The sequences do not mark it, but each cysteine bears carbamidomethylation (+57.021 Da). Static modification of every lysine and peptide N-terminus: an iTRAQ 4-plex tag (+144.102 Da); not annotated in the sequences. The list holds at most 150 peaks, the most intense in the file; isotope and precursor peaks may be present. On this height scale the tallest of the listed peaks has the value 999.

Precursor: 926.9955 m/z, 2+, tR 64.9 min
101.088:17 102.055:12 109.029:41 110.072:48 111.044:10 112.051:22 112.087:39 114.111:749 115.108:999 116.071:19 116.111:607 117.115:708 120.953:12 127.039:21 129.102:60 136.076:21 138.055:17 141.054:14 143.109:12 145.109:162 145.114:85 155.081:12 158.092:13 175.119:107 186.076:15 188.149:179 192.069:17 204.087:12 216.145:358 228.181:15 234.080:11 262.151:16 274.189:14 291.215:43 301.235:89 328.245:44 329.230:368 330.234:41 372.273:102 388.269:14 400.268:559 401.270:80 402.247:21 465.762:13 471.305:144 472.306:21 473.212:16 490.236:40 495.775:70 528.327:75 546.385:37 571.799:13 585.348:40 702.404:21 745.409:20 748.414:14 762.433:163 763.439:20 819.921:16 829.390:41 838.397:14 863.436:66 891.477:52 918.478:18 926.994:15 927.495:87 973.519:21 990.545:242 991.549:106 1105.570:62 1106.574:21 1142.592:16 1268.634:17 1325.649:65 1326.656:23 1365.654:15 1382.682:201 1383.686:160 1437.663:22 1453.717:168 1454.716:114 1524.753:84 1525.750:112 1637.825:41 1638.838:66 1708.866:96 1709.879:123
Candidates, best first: {"ALAAGGYDVEKNNSR": 0.99}
Mods: only the fixed ones
Mass error: +4.4 ppm
Matched intensity: 87%
Cleavages seen: 13 of 14
Order taken from the database: none
What each peak is: 102.055 E immonium; 112.087 R-NH3 immonium; 114.111 reporter ion; 115.108 reporter ion; 116.111 reporter ion; 117.115 reporter ion; 136.076 Y immonium; 145.109 tag ion; 158.092 y1-NH3+; 175.119 y1+; 188.149 a1+; 216.145 b1+; 262.151 y2+; 301.235 a2+; 329.230 b2+; 330.234 b2+ 13C; 372.273 a3+; 400.268 b3+; 401.270 b3+ 13C; 402.247 int EK; 471.305 b4+; 472.306 b4+ 13C; 473.212 y4-NH3+; 490.236 y4+; 495.775 y7++; 528.327 b5+; 585.348 b6+; 745.409 y5-NH3+; 748.414 b7+; 762.433 y5+; 763.439 y5+ 13C; 863.436 b8+; 891.477 y6+; 918.478 parent-NH3++; 926.994 parent++; 973.519 y7-NH3+; 990.545 y7+; 991.549 y7+ 13C; 1105.570 y8+; 1106.574 y8+ 13C; 1268.634 y9+; 1325.649 y10+; 1326.656 y10+ 13C; 1365.654 y11-NH3+; 1382.682 y11+; 1383.686 y11+ 13C; 1453.717 y12+; 1454.716 y12+ 13C; 1524.753 y13+; 1525.750 y13+ 13C; 1637.825 y14+; 1638.838 y14+ 13C

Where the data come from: Taxon: Mus musculus. Enzymatic digestion was performed using trypsin. These spectra were measured on Q Exactive.